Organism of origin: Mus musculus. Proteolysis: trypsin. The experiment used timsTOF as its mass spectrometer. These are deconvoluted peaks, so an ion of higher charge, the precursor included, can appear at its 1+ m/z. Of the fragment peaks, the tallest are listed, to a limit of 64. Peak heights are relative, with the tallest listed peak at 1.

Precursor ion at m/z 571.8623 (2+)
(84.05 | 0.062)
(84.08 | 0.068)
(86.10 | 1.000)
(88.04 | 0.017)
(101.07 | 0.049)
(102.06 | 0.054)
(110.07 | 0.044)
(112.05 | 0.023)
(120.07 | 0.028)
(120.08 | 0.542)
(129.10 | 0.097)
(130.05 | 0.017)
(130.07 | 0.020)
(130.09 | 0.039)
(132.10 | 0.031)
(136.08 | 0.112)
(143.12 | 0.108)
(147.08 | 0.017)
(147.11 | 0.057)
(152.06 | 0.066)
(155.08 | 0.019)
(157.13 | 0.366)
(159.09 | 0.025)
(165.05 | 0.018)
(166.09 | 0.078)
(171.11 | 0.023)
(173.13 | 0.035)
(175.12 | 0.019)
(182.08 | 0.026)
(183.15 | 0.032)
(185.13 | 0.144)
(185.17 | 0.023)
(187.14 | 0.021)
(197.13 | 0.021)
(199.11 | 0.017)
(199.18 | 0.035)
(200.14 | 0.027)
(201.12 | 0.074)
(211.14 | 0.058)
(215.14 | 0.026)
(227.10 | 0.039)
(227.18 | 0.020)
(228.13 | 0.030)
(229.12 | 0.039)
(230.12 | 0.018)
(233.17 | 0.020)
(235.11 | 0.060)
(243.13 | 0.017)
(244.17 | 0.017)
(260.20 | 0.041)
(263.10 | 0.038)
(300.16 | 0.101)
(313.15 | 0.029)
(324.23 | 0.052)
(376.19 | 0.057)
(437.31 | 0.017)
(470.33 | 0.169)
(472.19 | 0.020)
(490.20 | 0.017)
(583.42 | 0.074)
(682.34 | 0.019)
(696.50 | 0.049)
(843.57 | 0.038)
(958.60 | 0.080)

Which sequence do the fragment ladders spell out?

The precursor at m/z 571.8623, charge 2+, has a neutral mass of 1141.710 Da.

Beginning at water plus a proton (19.018), read the y ions from the C-terminus:
y1 147.11: +128.09 = K
y2 260.20: +113.09 = L/I
y4 470.33: +210.13 = maybe L/I + P; order not shown
y5 583.42: +113.09 = L/I
y6 696.50: +113.08 = L/I
y7 843.57: +147.07 = F
y8 958.60: +115.03 = D
From the last y ion up to MH+: 184.12 = maybe A + L/I; order not shown

For the b series, read from the N-terminus and start from a proton (1.007):
b2 185.13: +184.12 = maybe A + L/I; order not shown
b3 300.16: +115.03 = D

Partial sequence: [184.12 Da]DFLL[210.13 Da]LK. L = Leu or Ile.

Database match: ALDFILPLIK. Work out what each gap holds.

184.12: AL, 184.121 by calculation
210.13: PL, 210.137 by calculation
Whole peptide: calculated 1141.711 Da, measured 1141.710.

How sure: 0.99
Ion assignments:
ion	m/z
immonium K-NH3	84.08
immonium L/I	86.10
immonium D	88.04
immonium F	120.08
y1-H2O	129.10
y1-NH3	130.09
y1	147.11
a2	157.13
int. LP-CO	183.15
b2	185.13
int. IL-CO	199.18
int. LD-CO	201.12
int. LP	211.14
int. IL	227.18
int. LD	229.12
int. DF-CO	235.11
y2	260.20
int. DF	263.10
b3	300.16
int. ILP	324.23
int. LDF	376.19
int. ILPL	437.31
y4	470.33
y5	583.42
y6	696.50
y7	843.57
y8	958.60